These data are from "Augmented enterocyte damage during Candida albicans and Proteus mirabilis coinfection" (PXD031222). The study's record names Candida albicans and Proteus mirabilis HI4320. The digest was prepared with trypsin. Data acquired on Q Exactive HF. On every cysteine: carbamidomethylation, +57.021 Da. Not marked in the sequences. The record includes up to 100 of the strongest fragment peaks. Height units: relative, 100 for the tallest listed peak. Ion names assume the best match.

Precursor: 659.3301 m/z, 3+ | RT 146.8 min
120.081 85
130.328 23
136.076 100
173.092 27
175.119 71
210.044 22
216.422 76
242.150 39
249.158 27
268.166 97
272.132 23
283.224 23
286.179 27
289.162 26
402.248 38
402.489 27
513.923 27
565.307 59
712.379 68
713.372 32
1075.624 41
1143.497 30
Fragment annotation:
136.076 immonium Y
268.166 b3-H2O
120.081 immonium F
175.119 y1
712.379 y5
565.307 y4
402.248 y3
1143.497 y9
173.092 b2
286.179 b3
289.162 y2
272.132 y2-NH3
Interpretation: ATLLYSAIDNSDFYINR
Confidence: 99%
PTMs: none | Theoretical neutral mass: 1974.9687 Da | Precursor error: -0.1 ppm | Source protein: Phosphoserine aminotransferase (serC, B4ET24) | Position in protein: 273-289 | Taxon: Proteus mirabilis | Precursor neutral mass: 1974.968 Da